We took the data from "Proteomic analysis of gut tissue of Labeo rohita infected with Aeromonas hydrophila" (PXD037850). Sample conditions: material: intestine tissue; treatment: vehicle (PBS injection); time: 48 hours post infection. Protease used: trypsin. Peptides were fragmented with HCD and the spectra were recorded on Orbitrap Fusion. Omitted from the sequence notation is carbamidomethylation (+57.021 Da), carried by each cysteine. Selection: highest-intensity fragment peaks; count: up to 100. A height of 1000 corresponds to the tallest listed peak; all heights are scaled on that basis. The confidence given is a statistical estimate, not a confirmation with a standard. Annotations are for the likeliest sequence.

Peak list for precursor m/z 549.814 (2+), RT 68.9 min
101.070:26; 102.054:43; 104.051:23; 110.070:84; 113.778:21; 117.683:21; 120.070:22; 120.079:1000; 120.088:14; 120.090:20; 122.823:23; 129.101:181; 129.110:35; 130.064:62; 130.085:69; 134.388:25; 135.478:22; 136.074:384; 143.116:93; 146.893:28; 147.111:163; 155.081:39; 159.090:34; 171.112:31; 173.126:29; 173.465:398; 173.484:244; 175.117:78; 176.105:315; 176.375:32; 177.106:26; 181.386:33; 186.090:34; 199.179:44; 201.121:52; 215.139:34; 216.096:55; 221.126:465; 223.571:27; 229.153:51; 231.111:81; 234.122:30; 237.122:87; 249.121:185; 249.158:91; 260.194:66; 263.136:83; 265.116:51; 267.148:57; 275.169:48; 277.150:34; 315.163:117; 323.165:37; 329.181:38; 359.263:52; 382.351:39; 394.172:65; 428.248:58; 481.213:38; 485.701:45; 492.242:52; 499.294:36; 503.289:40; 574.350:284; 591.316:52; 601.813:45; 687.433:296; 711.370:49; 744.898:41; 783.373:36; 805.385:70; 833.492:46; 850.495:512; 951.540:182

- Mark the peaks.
  y1 +K	147.11
y2 +L	260.19
y3 +V	359.26
y5 +SQ	574.35
y6 +L	687.43
y7 +Y	850.50
y8 +T	951.54
b2 +FT	249.12
y1-H2O	129.10
y1-NH3	130.09
b2-H2O	231.11
b3-H2O	394.17
a2	221.13
int LS-CO	173.13
int LS	201.12
int SQ	216.10
int TY-CO	237.12
int YL-CO	249.16
int TY	265.12
int YL	277.15
int SQV	315.16
int LSQ	329.18
int LSQV	428.25
int YLSQ	492.24
imm Q	101.07
imm F	120.08
imm Y	136.07

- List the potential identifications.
  1. FTYLSQVLK (99%)

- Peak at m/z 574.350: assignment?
  m/z 574.350, ion y5, the last 5 residues (SQVLK), charge 1+.

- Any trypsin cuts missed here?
  None present.

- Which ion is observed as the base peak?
  m/z 120.079, ion imm F, the immonium ion of phenylalanine.

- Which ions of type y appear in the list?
  y1, y2, y3, y5, y6, y7 and y8.